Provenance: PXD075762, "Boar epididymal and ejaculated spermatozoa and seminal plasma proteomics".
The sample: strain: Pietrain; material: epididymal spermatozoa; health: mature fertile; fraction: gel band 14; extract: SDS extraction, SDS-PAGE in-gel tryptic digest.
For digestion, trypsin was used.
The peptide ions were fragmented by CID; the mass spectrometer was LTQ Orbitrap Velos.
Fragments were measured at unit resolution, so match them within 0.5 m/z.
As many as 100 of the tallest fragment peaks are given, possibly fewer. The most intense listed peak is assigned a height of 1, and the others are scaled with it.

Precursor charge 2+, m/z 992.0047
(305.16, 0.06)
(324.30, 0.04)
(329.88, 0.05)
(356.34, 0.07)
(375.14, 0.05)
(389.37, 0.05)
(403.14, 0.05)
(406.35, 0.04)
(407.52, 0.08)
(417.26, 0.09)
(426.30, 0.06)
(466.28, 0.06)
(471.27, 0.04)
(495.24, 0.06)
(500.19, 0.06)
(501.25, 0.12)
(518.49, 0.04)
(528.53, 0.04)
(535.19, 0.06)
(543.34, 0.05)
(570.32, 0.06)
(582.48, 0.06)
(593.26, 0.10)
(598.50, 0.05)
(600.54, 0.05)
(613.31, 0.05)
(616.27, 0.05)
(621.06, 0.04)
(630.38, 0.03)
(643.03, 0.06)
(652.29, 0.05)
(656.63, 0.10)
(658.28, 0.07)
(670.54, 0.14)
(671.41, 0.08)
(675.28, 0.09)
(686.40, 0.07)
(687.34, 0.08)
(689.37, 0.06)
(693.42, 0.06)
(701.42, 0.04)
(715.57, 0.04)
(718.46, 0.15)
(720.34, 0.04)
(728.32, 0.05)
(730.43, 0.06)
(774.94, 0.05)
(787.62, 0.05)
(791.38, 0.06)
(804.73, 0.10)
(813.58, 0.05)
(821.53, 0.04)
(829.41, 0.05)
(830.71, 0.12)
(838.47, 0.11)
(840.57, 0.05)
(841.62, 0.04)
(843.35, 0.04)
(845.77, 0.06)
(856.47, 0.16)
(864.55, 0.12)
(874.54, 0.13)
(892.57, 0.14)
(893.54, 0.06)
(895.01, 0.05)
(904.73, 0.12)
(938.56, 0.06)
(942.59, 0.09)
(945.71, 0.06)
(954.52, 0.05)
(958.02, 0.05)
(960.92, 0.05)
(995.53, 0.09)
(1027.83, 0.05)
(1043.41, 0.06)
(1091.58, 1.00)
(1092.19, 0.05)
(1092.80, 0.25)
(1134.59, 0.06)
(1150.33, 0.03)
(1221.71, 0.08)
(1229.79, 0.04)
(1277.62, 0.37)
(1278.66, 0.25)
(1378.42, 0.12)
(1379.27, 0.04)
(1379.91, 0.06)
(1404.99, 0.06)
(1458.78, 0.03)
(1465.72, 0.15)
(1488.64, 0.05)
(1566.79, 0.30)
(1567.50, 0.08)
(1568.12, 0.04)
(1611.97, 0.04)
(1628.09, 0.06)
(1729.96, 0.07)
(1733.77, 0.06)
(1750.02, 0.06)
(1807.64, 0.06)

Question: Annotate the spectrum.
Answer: y3 (305.16) | y6 (718.46) | y9 (1091.58) | y10 (1277.62) | y12 (1465.72) | y13 (1566.79) | y14 (1729.96) | b4 (417.26) | b8 (892.57) | y6-NH3 (701.42) | y14-H2O 2+ (856.47) | b5-H2O (500.19) | b5-NH3 (501.25) | b8-H2O (874.54) | b10-H2O (1134.59) | b8 isotope (893.54) | y10 isotope (1278.66)

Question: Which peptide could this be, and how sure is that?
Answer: PGVYTSTWPYLNWIASK
Reliability: very strong, 99%

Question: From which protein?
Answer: Acrosin (ACR, P08001), residues 270 to 286; the same sequence is also encoded elsewhere (other genes: 10).

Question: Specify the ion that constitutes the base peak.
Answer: At m/z 1091.58: y9, corresponding to the last 9 residues (PYLNWIASK), charge 1+.

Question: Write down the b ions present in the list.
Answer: b4 and b8.

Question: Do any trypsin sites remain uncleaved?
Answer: There are none.